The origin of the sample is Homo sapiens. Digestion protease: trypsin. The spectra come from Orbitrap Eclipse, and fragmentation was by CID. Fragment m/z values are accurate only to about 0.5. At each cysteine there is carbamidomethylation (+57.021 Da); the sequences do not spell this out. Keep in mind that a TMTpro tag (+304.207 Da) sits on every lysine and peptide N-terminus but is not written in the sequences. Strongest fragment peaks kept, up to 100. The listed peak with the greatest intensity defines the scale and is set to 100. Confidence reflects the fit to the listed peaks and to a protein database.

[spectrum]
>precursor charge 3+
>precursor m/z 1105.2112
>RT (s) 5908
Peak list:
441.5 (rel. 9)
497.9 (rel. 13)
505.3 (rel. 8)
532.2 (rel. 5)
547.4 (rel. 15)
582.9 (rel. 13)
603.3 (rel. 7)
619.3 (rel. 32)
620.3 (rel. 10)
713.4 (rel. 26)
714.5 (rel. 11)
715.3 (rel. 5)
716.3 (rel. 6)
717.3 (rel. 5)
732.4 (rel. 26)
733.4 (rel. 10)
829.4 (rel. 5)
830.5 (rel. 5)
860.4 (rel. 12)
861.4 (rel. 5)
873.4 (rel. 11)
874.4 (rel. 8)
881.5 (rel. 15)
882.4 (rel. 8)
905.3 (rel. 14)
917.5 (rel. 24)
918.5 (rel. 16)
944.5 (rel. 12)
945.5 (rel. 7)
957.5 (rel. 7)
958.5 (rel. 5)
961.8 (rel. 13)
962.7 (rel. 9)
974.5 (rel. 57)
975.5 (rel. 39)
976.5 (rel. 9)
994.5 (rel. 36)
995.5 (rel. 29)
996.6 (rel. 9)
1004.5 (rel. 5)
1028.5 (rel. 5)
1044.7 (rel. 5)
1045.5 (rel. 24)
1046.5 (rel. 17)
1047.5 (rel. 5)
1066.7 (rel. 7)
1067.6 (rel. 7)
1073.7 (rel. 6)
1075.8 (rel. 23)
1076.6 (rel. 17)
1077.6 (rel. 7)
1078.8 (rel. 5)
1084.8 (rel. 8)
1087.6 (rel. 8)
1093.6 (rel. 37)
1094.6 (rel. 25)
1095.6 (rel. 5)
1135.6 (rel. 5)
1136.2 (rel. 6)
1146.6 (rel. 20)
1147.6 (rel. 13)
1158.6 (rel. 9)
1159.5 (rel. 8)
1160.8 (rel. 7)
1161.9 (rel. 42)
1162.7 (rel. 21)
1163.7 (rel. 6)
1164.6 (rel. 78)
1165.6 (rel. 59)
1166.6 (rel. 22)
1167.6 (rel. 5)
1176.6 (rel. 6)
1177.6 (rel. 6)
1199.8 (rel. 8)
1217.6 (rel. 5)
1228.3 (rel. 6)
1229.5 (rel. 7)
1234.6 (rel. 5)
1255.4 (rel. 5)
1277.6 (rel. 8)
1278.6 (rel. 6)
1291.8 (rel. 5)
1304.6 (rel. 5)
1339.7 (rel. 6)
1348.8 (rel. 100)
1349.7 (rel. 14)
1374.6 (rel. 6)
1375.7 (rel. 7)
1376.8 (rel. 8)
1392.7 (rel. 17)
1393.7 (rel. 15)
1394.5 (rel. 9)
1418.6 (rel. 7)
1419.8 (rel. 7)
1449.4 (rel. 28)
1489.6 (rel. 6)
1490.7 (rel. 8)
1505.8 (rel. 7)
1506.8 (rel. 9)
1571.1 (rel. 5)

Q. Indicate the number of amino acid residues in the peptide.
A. Residues: 28.

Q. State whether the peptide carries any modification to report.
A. Modifications to report: none.

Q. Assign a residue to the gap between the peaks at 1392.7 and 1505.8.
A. Observed 113.1, residue mass 113.1, matched to leucine or isoleucine (L/I).

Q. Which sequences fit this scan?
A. YMNPAIVAPDGFDIIDMTAGGQINSDQR, confident, 99%

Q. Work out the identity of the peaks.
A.
  1164.6 b8
  1165.6 b8 M+1
  974.5 y9
  975.5 y9 M+1
  1093.6 b7
  994.5 b6
  619.3 y5
  995.5 b6 M+1
  732.4 y6
  713.4 b3
  1094.6 b7 M+1
  1045.5 y10
  917.5 y8
  1075.8 y20^2 or b17-18^2
  1146.6 y11
  1046.5 y10 M+1
  1392.7 y13
  918.5 y8 M+1
  547.4 b7^2
  1393.7 y13 M+1
  881.5 b5
  905.3 b14^2
  497.9 b6^2
  961.8 b15^2
  860.4 y7
  714.5 b3 M+1
  733.4 y6 M+1
  620.3 y5 M+1
  1277.6 y12
  1084.8 b17^2
  505.3 y4
  1376.8 b10
  882.4 b5 M+1
  1505.8 y14
  957.5 y9-17
  1374.6 y13-18
  1278.6 y12 M+1
  861.4 y7 M+1
  958.5 y9-17 M+1
  1291.8 b22^2
  1028.5 y10-17